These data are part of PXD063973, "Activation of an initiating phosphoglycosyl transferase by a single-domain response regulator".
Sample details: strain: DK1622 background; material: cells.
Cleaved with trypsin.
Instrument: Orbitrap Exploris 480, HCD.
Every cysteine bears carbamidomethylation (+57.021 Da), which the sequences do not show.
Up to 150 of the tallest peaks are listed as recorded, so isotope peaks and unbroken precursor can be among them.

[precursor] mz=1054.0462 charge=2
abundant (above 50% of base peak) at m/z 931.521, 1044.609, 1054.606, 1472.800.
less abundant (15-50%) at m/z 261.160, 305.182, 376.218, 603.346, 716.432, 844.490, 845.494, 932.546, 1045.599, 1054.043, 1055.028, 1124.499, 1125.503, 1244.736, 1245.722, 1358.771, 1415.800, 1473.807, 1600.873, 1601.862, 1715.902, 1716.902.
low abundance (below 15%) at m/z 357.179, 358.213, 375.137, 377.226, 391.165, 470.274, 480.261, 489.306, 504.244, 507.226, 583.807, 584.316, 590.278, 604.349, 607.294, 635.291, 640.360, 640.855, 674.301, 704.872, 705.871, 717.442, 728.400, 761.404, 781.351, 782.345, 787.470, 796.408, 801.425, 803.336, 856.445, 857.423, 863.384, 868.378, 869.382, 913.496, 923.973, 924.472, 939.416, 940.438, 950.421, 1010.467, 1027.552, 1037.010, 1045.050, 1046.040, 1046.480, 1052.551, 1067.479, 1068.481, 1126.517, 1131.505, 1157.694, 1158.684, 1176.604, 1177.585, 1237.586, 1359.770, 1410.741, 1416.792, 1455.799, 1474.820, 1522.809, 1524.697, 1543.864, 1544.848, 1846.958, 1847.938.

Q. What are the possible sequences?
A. FLMDGAGGNSLLSGALNLATGK (prob. 99%)

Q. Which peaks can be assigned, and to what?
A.
261.16 → b2
305.18 → y3
358.21 → y4-H2O
375.14 → int MDGA
376.22 → y4
489.31 → y5
507.23 → b4
603.35 → y6
604.35 → y6 13C
607.29 → a6
635.29 → b6
674.30 → b7-H2O
716.43 → y7
728.40 → y16-NH3++
787.47 → y8
844.49 → y9
845.49 → y9 13C
863.38 → b9
913.50 → y10-H2O
923.97 → y20++
924.47 → y20++ 13C
931.52 → y10
950.42 → b10
1044.61 → y11
1045.05 → prec-H2O++
1046.48 → b11-NH3
1157.69 → y12
1244.74 → y13
1358.77 → y14
1359.77 → y14 13C
1415.80 → y15
1416.79 → y15 13C
1455.80 → y16-NH3
1472.80 → y16
1473.81 → y16 13C
1474.82 → y16 13C2
1543.86 → y17
1600.87 → y18
1715.90 → y19
1716.90 → y19 13C
1846.96 → y20
Apparently also in the isolation window: DAGLKLEEPVNLELLGETLGGAASGEDTGFR/3 at m/z 1053.53, with b4 357.18, y4 480.26, y7 781.35, b8 856.45, y8 868.38, y9 939.42, y11 1067.48, y12 1124.50, y13 1237.59, y16 1524.70